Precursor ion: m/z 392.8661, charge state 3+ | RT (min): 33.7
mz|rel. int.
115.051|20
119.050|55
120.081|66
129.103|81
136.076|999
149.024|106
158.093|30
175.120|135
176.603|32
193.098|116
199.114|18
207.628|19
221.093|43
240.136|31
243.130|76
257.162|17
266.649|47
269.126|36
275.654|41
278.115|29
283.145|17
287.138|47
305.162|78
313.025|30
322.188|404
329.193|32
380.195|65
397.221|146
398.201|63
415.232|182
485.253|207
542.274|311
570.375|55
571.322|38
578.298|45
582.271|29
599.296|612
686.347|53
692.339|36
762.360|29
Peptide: KQGTYGGYFR
Estimated confidence: 99%
PTMs: none
Formula: C54H77N15O15
Calculated mass: 1175.5724 Da
Precursor error: +3.5 ppm
Neutral mass: 1175.576 Da
Stretches of unproven order: K1-Q2, G3-T4
Peak identities:
  175.120 y1+
  322.188 y2+
  485.253 y3+
  243.130 y3++
  542.274 y4+
  599.296 y5+
  762.360 y6+
  257.162 b2+
  415.232 b4+
  578.298 b5+
  692.339 b7+
  158.093 y1-NH3+
  305.162 y2-NH3+
  582.271 y5-NH3+
  240.136 b2-NH3+
  397.221 b4-H2O+
  398.201 b4-NH3+
  199.114 b4-H2O++
  115.051 int. GG
  193.098 int. YG-CO
  221.093 int. YG
  269.126 int. QGT-H2O
  278.115 int. YGG
  287.138 int. QGT
  120.081 F immonium
  136.076 Y immonium

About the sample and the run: The sample was obtained from Homo sapiens. The fragmentation method was HCD.